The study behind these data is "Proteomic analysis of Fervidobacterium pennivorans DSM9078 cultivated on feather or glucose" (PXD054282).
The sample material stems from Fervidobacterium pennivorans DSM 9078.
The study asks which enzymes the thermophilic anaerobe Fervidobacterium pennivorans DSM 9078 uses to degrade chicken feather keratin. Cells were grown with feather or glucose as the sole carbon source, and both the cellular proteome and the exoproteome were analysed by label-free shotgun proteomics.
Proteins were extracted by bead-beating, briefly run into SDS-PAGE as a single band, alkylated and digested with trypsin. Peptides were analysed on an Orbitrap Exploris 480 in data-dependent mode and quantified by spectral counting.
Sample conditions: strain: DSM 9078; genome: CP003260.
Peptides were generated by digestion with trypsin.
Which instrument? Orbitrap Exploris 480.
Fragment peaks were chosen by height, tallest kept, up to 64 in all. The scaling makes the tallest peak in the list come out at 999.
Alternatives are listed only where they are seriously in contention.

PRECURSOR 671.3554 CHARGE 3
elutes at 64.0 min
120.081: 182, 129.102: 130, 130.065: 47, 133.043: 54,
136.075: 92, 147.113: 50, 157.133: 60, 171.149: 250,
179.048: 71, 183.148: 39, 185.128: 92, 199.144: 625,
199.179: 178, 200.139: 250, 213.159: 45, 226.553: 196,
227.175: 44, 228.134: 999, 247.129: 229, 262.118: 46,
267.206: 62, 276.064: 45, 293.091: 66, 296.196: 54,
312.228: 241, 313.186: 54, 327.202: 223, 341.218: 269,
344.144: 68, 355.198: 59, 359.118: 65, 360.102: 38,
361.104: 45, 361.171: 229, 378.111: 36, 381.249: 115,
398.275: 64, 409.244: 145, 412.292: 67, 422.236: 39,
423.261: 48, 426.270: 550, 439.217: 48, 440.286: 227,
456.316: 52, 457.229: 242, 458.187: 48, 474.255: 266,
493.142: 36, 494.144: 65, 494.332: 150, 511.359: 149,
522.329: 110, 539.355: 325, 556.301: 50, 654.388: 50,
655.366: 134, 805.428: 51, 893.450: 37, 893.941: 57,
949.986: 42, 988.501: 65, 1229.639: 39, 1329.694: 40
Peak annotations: y1 +K = 147.113, y3 +FQ = 422.236, y9 = 1229.639, y14++ = 893.450, y15++ +L = 949.986, b2 +IL = 227.175, y1-H2O = 129.102, a2 = 199.179, imm. F = 120.081, imm. Y = 136.075
Top hit: ILDENVVKDYW(ox)AKFQK, probability 30%